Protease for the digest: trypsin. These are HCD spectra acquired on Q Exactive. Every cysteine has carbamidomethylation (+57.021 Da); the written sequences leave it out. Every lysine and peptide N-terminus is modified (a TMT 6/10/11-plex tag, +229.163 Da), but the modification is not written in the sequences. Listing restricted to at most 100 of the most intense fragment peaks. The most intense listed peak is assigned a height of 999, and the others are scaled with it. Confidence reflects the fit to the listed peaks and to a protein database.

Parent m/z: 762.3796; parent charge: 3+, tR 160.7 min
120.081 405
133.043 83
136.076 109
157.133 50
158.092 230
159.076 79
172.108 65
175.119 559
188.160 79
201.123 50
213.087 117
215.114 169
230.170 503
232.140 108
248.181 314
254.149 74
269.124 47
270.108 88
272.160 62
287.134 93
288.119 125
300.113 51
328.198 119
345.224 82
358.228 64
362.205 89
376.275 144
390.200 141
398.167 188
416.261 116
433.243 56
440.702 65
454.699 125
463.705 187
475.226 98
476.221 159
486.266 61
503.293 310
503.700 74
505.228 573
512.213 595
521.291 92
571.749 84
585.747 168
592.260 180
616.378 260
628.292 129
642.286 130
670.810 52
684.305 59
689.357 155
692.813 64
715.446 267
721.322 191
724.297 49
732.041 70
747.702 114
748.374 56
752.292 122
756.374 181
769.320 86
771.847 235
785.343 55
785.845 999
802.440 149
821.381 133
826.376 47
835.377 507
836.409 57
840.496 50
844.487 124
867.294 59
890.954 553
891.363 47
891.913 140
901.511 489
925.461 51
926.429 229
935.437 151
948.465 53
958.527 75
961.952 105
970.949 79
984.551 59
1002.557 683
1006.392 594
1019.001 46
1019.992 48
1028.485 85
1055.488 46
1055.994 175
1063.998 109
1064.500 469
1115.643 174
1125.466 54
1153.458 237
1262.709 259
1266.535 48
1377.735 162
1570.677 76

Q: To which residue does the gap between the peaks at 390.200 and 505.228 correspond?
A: The difference is 115.028, which corresponds to aspartate (D), residue mass 115.027.

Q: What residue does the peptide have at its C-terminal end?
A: That is arginine (R).

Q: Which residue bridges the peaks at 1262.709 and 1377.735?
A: It works out to 115.026, which fits aspartate (D) (residue mass 115.027).

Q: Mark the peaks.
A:
120.081  Imm-F
133.043  Imm-C(cam)
158.092  y1-NH3
159.076  internal TG
175.119  y1
201.123  internal IS
215.114  y2-NH3
230.170  whole tag
232.140  y2
254.149  internal ITG-H2O
270.108  internal TGE-H2O
272.160  internal ITG
288.119  internal TGE
328.198  y3-NH3
345.224  y3
358.228  y7++
362.205  a1
390.200  b1
416.261  y4
454.699  b5++
486.266  y5-NH3
503.293  y5
503.700  b6-NH3++
505.228  b2
512.213  b6++
585.747  b7++
592.260  b3
616.378  y6
642.286  b8++
684.305  b9-NH3++
692.813  b9++
715.446  y7
721.322  b10++
724.297  a4
752.292  b4
756.374  parent-H2O+++
785.845  b11++
826.376  b12-H2O++
835.377  b12++
844.487  y8
890.954  y16++
891.363  b5-NH3
891.913  b13++
901.511  y9
926.429  b14-H2O++
935.437  b14++
948.465  y17++
961.952  b15-H2O++
970.949  b15++
984.551  y10-H2O
1002.557  y10
1006.392  b6-NH3
1115.643  y11
1153.458  b7-NH3
1262.709  y12
1266.535  b8-NH3
1377.735  y13
1570.677  b11

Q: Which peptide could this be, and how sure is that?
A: CDSCRDFITGEVISALGR
Probability: 0.99

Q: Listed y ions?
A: y1, y2, y3, y4, y5, y6, y7, y8, y9, y10, y11, y12, y13, y16 and y17.

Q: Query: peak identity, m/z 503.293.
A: mz=503.293; ion=y5; description=the last 5 residues (SALGR), charge 1+